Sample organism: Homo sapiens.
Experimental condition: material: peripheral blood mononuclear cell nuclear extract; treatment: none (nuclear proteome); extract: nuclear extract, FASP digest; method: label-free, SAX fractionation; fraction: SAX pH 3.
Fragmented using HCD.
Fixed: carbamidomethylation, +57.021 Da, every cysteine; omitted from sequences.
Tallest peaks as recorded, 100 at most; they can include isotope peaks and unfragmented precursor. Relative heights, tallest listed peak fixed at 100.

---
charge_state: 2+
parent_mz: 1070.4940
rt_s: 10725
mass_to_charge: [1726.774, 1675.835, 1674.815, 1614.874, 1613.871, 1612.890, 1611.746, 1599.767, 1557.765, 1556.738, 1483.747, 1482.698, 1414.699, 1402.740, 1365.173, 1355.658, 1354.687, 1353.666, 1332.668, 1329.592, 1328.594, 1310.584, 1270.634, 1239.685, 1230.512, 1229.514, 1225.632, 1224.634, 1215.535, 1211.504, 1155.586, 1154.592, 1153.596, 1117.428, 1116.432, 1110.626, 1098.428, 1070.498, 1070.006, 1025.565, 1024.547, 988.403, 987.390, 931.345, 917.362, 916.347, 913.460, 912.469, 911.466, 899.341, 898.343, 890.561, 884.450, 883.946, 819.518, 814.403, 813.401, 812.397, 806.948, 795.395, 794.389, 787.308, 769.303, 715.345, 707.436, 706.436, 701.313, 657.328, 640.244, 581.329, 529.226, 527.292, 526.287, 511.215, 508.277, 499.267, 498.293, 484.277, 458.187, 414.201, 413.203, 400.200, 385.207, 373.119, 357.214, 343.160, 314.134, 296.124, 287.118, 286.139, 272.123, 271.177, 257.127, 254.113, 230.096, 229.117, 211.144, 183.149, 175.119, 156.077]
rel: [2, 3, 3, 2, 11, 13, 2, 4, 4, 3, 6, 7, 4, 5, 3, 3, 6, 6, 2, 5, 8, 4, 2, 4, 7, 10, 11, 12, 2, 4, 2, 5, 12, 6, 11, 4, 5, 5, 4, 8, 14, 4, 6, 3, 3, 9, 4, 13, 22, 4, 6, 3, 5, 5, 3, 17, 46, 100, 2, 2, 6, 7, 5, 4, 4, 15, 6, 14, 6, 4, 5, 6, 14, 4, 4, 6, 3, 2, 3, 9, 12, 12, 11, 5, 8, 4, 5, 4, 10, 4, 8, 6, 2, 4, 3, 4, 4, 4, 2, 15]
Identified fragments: [(156.077, "y(1)"), (229.117, "int LD"), (286.139, "int GLD"), (287.118, "y(2)"), (296.124, "int PSE-H2O"), (314.134, "int PSE"), (343.160, "int GGLD"), (400.200, "y(3)"), (413.203, "int VPSE"), (414.201, "b(5)"), (499.267, "y(4)"), (511.215, "b(6)-H2O"), (526.287, "int PSEVL"), (527.292, "int PSEVL isotope"), (529.226, "b(6)"), (640.244, "b(7)-H2O"), (657.328, "int PSEVLM"), (715.345, "y(6)"), (769.303, "b(8)-H2O"), (787.308, "b(8)"), (794.389, "y(7)-H2O"), (795.395, "y(7)-H2O isotope"), (812.397, "y(7)"), (813.401, "y(7) isotope"), (814.403, "y(7) 2nd isotope"), (898.343, "b(9)-H2O"), (899.341, "b(9)-H2O isotope"), (911.466, "y(8)"), (912.469, "y(8) isotope"), (916.347, "b(9)"), (987.390, "b(10)"), (1024.547, "y(9)"), (1070.498, "prec++"), (1098.428, "b(11)-H2O"), (1116.432, "b(11)"), (1117.428, "b(11) isotope"), (1153.596, "y(10)"), (1154.592, "y(10) isotope"), (1155.586, "y(10) 2nd isotope"), (1211.504, "b(12)-H2O"), (1224.634, "y(11)"), (1225.632, "y(11) isotope"), (1229.514, "b(12)"), (1230.512, "b(12) isotope"), (1310.584, "b(13)-H2O"), (1328.594, "b(13)"), (1329.592, "b(13) isotope"), (1353.666, "y(12)"), (1482.698, "y(13)"), (1611.746, "y(14)"), (1726.774, "y(15)")]
Likeliest peptide: AGGLDDEEEAELVPSEVLMH (0.99)
PTMs: none
Formula: C90H142N22O36S
Calculated monoisotopic mass: 2138.9678 Da
Bonds covered: 14 of 19
Species: Homo sapiens
Order taken from the database: A1-D5, S15-E16